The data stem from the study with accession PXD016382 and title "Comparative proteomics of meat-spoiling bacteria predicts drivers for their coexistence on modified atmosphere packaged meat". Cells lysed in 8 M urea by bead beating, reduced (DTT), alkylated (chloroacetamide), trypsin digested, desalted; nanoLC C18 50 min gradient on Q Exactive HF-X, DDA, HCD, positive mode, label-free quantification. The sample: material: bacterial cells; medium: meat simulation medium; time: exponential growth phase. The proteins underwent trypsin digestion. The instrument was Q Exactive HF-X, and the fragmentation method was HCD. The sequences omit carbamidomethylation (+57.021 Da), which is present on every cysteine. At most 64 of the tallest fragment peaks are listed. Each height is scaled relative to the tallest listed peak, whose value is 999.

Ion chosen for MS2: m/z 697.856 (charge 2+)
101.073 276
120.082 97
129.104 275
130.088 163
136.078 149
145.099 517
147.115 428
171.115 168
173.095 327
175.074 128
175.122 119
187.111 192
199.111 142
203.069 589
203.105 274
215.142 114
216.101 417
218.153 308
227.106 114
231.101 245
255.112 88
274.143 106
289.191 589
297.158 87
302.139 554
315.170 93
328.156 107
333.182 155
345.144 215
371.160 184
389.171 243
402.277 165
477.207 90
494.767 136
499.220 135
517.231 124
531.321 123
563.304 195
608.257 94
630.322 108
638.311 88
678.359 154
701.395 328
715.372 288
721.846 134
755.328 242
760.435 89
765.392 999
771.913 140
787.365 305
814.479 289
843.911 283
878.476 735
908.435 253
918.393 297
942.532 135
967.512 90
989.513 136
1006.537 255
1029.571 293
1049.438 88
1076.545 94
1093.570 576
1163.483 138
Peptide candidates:
* SDVSQLSM[Oxidation]EIAAK 99%
Monoisotopic mass: 1393.6759 Da
Matched intensity: 63%
Backbone bonds with an ion: 11 of 12
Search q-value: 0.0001
From protein: ATP synthase subunit b (atpF, A0A4R9CM30)
Position in protein: 130-142
Species: Carnobacterium divergens
Measured neutral mass: 1393.697 Da
Order not fixed by the main ion series: S1-D2
Peak annotations:
147.115  y1
218.153  y2
289.191  y3
402.277  y4
531.321  y5
678.359  y6
765.392  y7
878.476  y8
1006.537  y9
1093.570  y10
203.069  b2
302.139  b3
389.171  b4
517.231  b5
630.322  b6
129.104  y1-H2O
130.088  y1-NH3
701.395  y7-CH4SO
814.479  y8-CH4SO
942.532  y9-CH4SO
989.513  y9-NH3
494.767  y9-H2O++
1029.571  y10-CH4SO
1076.545  y10-NH3
371.160  b4-H2O
499.220  b5-H2O
175.074  a2
274.143  a3
187.111  internal VS
216.101  internal SQ
297.158  internal VSQ-H2O
315.170  internal VSQ
477.207  internal LSM[Oxidation]E
101.073  Q immonium